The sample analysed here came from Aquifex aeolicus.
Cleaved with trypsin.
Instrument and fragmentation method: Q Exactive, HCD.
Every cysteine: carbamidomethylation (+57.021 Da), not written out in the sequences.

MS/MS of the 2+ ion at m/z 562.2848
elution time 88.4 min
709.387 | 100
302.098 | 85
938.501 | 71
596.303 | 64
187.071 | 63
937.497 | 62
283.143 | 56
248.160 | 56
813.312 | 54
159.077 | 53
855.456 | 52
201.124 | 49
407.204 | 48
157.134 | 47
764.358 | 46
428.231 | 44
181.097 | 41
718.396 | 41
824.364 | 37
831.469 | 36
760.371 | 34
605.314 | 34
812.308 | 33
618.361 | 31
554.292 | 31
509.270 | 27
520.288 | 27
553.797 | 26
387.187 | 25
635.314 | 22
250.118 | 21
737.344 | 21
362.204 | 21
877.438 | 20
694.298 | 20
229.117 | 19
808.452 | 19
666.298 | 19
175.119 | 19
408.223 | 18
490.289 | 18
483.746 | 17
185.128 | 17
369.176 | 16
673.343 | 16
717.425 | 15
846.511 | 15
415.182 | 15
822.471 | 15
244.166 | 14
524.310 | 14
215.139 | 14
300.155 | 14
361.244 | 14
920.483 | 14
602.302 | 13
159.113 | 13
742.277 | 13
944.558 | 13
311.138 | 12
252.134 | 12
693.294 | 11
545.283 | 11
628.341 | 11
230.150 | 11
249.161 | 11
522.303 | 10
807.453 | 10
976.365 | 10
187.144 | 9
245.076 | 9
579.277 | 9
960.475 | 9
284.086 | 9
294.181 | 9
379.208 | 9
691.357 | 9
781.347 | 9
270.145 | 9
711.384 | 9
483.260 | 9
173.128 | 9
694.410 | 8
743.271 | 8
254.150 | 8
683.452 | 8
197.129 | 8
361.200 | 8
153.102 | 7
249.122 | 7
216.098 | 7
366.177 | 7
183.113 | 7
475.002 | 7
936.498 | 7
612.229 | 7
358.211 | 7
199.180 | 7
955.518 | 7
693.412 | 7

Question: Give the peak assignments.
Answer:
159.077  a2
187.071  b2
230.150  y2-H2O
248.160  y2
284.086  b3-H2O
302.098  b3
362.204  y3
415.182  b4
509.270  y4
579.277  y5-NH3
596.303  y5
709.387  y6
822.471  y7
937.497  y8
938.501  y8 iso1

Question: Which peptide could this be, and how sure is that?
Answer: GEDILSFNTK
Estimated confidence: almost certain, 99%
Likely co-fragmented peptide: DALSAGTM[Oxidation]WR, 2+, precursor 562.26. Ions: y1 175.119, b3 300.155, y2 361.200, b4 387.187, y5 666.298, y6 737.344